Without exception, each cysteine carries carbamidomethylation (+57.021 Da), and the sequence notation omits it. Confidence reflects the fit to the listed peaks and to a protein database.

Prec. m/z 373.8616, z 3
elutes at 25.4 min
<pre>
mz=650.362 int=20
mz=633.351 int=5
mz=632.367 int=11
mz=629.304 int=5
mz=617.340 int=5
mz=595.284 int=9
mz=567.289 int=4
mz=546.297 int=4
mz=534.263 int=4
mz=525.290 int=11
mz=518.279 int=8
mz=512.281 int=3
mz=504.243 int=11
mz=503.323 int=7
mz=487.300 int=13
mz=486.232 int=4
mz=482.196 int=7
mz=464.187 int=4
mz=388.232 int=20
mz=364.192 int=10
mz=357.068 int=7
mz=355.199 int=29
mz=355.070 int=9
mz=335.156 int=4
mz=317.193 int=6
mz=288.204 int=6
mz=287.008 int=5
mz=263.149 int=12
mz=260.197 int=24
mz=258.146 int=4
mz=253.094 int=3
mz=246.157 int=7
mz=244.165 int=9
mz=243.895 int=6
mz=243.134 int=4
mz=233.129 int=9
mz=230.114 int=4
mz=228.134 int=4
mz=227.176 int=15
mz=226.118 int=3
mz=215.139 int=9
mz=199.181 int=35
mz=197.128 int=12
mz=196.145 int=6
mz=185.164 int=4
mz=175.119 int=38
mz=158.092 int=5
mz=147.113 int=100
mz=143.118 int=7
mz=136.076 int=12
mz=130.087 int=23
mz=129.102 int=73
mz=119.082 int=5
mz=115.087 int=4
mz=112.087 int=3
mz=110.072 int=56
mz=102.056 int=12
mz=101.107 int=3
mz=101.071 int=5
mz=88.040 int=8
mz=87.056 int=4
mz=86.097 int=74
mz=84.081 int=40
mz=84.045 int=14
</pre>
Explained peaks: 175.119: y1 +R, 246.157: y2 +A, 317.193: y3 +A, 388.232: y4 +A, 525.290: y5 +H, 263.149: y5²⁺, 482.196: b5, 595.284: b6 +L, 158.092: y1-NH3, 464.187: b5-H2O, 567.289: a6, 86.097: immonium L/I, 88.040: immonium D, 110.072: immonium H, 112.087: immonium R-NH3
Top hit: HGDTALHAAAR - very high, 98%
Mods: none | Chemical formula: C46H74N18O15 | Matched intensity: 30% | Backbone bonds with an ion: 6 of 10 | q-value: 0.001 | Protein: NF-kappa-B inhibitor-like protein 1 (NFKBIL1, Q9UBC1) | Species: Homo sapiens | Observed mass: 1118.563 Da

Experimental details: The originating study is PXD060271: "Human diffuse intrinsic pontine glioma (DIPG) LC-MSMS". The sample derives from Homo sapiens. The digestion used trypsin. Spectra were recorded on Q Exactive HF using HCD fragmentation.